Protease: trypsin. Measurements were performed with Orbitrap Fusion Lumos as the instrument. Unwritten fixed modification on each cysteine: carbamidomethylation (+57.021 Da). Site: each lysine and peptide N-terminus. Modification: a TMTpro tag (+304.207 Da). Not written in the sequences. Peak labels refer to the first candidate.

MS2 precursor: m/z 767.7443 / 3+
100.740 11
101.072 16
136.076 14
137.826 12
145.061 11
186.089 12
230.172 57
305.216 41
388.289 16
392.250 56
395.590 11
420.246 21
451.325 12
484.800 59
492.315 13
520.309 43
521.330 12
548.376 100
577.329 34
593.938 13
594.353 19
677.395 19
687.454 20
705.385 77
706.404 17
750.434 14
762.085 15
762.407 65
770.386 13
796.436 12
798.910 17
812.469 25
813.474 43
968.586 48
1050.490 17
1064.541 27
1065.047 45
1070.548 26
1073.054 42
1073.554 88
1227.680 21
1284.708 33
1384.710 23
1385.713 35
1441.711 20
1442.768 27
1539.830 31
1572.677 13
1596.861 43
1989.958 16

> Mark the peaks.
ion	m/z
y1 +K	451.33
y2 +P	548.38
y5 +TYR	968.59
y5^2+	484.80
y8 +SGD	1227.68
y9 +G	1284.71
y10 +T	1385.71
y11 +G	1442.77
y12 +P	1539.83
y13 +G	1596.86
y13^2+	798.91
b1 +S	392.25
b2 +Q	520.31
b3 +G	577.33
b4 +Q	705.39
b5 +G	762.41
y3-17	687.45
a2	492.32
a4	677.40
prec-17^3+	762.09
int(GS)	145.06
int(QG)	186.09
imm. Q	101.07
imm. Y	136.08
intact tag	305.22

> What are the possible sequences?
#1 SQGQGPGTGSGDTYRPK: 0.99

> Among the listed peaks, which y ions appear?
y1, y2, y5, y8, y9, y10, y11, y12 and y13.

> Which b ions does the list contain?
b1, b2, b3, b4 and b5.